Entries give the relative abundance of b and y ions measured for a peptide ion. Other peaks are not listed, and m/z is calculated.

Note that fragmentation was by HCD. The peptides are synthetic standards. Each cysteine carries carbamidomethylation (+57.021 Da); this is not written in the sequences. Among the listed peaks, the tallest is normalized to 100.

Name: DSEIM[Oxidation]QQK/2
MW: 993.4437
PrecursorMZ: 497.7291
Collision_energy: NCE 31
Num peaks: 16
147.113 41 y1
203.066 55 b2
275.171 17 y2
275.636 4 y4++
332.109 34 b3
332.178 5 y5++
396.700 7 y6++
403.230 21 y3
440.216 8 y7++
445.193 6 b4
550.265 100 y4
592.228 2 b5
663.349 75 y5
720.287 2 b6
792.392 38 y6
879.424 1 y7

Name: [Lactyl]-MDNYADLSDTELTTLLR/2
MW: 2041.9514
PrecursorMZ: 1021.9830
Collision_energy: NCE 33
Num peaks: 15
175.119 20 y1
288.203 14 y2
401.287 9 y3
502.335 14 y4
603.382 20 y5
716.466 20 y6
845.509 10 y7
946.557 26 y8
1061.584 33 y9
1148.616 100 y10
1261.700 46 y11
1376.727 66 y12
1447.764 72 y13
1610.827 13 y14
1839.897 2 y16

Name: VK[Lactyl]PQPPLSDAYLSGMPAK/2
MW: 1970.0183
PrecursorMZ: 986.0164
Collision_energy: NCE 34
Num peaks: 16
147.113 13 y1
218.150 4 y2
300.192 39 b2
315.203 31 y3
525.303 7 b4
590.297 8 y6
675.342 6 y13++
703.381 8 y7
723.869 100 y14++
866.444 6 y8
937.481 19 y9
1139.540 10 y11
1252.624 6 y12
1349.677 12 y13
1446.730 54 y14
1671.841 21 y16

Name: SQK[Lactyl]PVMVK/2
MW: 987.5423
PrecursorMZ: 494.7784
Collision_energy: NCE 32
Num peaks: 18
147.113 41 y1
216.098 44 b2
246.181 17 y2
257.137 1 b4++
287.175 1 y5++
372.191 1 b6++
377.222 22 y3
387.233 11 y6++
416.214 36 b3
451.262 4 y7++
476.290 5 y4
513.267 1 b4
573.343 100 y5
612.335 3 b5
743.376 5 b6
773.459 58 y6
842.444 1 b7
901.518 1 y7

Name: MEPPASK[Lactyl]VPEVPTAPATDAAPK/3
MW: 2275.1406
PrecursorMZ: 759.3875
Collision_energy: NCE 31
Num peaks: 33
147.113 25 y1
244.166 61 y2
261.090 21 b2
315.203 13 y3
385.706 23 y8++
386.240 11 y4
407.194 6 b7++
421.224 1 y9++
455.196 3 b4
505.255 7 b9++
520.275 45 y11++
569.776 3 b10++
569.809 1 y12++
602.314 6 y6
613.265 11 b6
673.352 2 y7
682.856 5 y14++
718.361 1 b13++
732.391 14 y15++
770.404 80 y8
813.381 25 b7
841.441 17 y9
911.483 3 y18++
912.450 65 b8
942.489 15 y10
945.961 1 b18++
1039.542 100 y11
1065.525 1 b21++
1138.545 13 b10
1138.610 8 y12
1237.613 4 b11
1364.706 5 y14
1435.714 3 b13